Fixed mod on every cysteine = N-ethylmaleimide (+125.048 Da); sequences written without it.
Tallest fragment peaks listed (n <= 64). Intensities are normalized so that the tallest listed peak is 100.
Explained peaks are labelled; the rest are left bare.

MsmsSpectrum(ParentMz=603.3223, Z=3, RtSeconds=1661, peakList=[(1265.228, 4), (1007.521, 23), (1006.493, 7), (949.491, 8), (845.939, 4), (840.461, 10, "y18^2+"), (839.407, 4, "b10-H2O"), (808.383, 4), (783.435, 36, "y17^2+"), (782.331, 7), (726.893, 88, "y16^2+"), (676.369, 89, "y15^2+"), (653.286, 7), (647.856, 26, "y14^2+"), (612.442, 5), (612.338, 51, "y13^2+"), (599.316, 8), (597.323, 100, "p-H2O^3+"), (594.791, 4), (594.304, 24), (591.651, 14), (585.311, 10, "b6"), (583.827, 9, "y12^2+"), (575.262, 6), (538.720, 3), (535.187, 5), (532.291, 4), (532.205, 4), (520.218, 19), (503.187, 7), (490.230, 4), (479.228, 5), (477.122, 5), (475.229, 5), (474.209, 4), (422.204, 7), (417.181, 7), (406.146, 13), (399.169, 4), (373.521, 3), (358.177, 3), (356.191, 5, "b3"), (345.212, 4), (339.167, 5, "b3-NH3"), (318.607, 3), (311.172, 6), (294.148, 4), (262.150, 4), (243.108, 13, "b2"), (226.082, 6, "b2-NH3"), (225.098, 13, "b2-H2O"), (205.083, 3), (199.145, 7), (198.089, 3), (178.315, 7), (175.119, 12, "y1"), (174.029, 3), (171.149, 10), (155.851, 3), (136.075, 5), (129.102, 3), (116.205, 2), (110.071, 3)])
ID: QNLTGAGGTGAAGQVPPRR [0.90]
Formula: C74H126N28O25 | Bonds covered: 8 of 18 | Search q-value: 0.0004 | Protein match: Maintenance of telomere capping protein 1 (FGENESH: predicted gene_8.230, A0A0K3CFL7) | Protein's organism: Rhodotorula toruloides | Observed mass: 1806.945 Da | Residues whose order the peaks leave open: G8-R18

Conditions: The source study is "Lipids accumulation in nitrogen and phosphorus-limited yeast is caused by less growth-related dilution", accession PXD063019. Species listed for the study: Yarrowia lipolytica and Rhodotorula toruloides. Peptides were generated by digestion with trypsin. The peptide ions were fragmented by HCD.